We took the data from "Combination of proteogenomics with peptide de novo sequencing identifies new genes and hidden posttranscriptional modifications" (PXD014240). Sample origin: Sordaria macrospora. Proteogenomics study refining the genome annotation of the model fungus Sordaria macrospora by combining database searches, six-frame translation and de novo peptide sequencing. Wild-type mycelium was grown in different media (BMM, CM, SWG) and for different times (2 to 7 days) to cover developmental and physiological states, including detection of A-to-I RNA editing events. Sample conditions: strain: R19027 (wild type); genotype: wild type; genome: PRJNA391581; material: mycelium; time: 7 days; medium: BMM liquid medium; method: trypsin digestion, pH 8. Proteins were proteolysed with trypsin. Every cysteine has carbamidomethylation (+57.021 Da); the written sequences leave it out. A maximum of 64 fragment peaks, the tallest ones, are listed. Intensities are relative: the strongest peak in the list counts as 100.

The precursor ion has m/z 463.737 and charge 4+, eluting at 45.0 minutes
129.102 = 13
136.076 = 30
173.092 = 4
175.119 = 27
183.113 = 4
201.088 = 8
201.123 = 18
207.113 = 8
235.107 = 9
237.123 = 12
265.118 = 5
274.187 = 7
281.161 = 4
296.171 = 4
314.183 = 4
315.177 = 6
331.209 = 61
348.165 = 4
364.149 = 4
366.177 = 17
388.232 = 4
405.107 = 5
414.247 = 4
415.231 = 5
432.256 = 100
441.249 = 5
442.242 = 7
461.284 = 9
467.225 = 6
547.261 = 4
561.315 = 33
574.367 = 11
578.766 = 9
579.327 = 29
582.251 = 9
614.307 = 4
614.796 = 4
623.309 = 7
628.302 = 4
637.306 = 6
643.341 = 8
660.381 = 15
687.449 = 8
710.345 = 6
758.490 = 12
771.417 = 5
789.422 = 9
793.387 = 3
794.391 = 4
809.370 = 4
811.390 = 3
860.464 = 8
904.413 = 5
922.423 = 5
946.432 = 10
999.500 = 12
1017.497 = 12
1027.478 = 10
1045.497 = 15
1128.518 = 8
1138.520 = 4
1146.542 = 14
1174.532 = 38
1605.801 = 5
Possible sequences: {"DLHTDKTYAEVFTGVR": "very strong, 99%"}
Chemical formula: C82H126N22O27 | Matched intensity: 77% | Bonds covered: 12 of 15 | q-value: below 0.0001 | Protein match: nicotinate phosphoribosyltransferase (SMACR_01330, A0A8S8ZW58) | Taxon: Sordaria macrospora | Neutral mass: 1850.919 Da
Identified fragments: [(175.119, "y1"), (274.187, "y2"), (331.209, "y3"), (432.256, "y4"), (579.327, "y5"), (366.177, "b3"), (467.225, "b4"), (582.251, "b5"), (710.345, "b6"), (811.390, "b7"), (1045.497, "b9"), (1174.532, "b10"), (637.306, "b11++"), (314.183, "y3-NH3"), (414.247, "y4-H2O"), (415.231, "y4-NH3"), (561.315, "y5-H2O"), (281.161, "y5-H2O++"), (660.381, "y6-H2O"), (789.422, "y7-H2O"), (860.464, "y8-H2O"), (1605.801, "y14-H2O"), (348.165, "b3-H2O"), (793.387, "b7-H2O"), (1027.478, "b9-H2O"), (578.766, "b10-H2O++"), (628.302, "b11-H2O++"), (201.123, "a2"), (1017.497, "a9"), (1146.542, "a10"), (173.092, "internal AE-CO"), (201.088, "internal AE"), (207.113, "internal YA-CO"), (235.107, "internal YA"), (237.123, "internal TY-CO"), (265.118, "internal TY"), (364.149, "internal YAE"), (136.076, "Y immonium")]
Likely co-fragmented peptide: ICDEIAIIASKR (3+, m/z 463.59): y4 461.284, y5 574.367, y6 687.449, y7 758.490